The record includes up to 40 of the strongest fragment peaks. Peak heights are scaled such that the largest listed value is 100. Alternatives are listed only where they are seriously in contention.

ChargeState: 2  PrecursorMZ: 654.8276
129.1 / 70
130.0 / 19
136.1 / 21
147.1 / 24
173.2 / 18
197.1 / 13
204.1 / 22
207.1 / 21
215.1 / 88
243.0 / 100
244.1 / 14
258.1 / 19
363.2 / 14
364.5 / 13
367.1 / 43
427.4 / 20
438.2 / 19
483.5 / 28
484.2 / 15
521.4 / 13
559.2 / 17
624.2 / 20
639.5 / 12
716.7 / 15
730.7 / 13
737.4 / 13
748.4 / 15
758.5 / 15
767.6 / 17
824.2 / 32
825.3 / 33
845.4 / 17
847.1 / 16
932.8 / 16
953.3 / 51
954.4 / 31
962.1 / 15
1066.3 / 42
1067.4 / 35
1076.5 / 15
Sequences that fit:
* LEIEAEWAYGK (99%)
Elemental formula: C61H89N13O19; Monoisotopic mass: 1307.6398 Da; Precursor mass error: +0.7 ppm; Share of listed intensity explained: 58%; Backbone bonds with an ion: 8 of 10; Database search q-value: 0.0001; Observed mass: 1307.641 Da
Annotation: 147.1 is y_1 | 204.1 is y_2 | 367.1 is y_3 | 438.2 is y_4 | 624.2 is y_5 | 824.2 is y_7 | 953.3 is y_8 | 1066.3 is y_9 | 243.0 is b_2 | 129.1 is y_1-H2O | 215.1 is a_2 | 136.1 is immonium Y | 954.4 is y_8 M+1 | 1067.4 is y_9 M+1

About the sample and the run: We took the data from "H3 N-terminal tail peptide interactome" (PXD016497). Origin (species): Xenopus laevis. Digestion enzyme: trypsin. Mass spectrometer: Orbitrap Fusion. Fragmentation method: HCD. Fragments were measured at unit resolution, so match them within 0.5 m/z.